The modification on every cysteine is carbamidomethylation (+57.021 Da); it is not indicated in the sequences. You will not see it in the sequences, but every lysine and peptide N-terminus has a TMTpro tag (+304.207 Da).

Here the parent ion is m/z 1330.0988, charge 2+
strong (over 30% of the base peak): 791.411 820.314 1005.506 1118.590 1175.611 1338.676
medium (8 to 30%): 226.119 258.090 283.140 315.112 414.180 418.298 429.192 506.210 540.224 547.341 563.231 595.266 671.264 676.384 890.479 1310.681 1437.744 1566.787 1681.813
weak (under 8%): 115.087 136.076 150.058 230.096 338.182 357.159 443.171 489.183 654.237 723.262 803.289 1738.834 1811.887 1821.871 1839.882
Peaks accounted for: 136.076 Y immonium | 150.058 y1 | 226.119 internal-PQ | 230.096 internal-PC-CO | 258.090 internal-PC | 283.140 internal-GPQ | 315.112 internal-PCG | 357.159 internal-PQM | 414.180 internal-GPQM | 418.298 b1 | 443.171 internal-CGPQ | 489.183 y4-NH3 | 506.210 y4 | 540.224 internal-PCGPQ | 547.341 b2 | 563.231 y5 | 671.264 internal-PCGPQM | 676.384 b3 | 723.262 y6 | 791.411 b4 | 803.289 y7-NH3 | 820.314 y7 | 890.479 b5 | 1005.506 b6 | 1118.590 b7 | 1175.611 b8 | 1310.681 a9 | 1338.676 b9 | 1437.744 b10 | 1566.787 b11 | 1681.813 b12 | 1738.834 b13 | 1811.887 a14 | 1821.871 b14-H2O | 1839.882 b14
Match: LEEDVDLGYVEDGTPCGPQMM [99%]
Mods: only the fixed ones; Intensity explained: 94%; Observed mass: 2658.183 Da; Specificity: one end was not made by the enzyme; Residues the ladder does not order: P18-M20

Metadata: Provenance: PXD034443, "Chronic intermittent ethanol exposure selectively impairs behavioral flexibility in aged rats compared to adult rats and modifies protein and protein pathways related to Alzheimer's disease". The sample was obtained from Rattus norvegicus. Protease used: trypsin. Spectra from Q Exactive HF.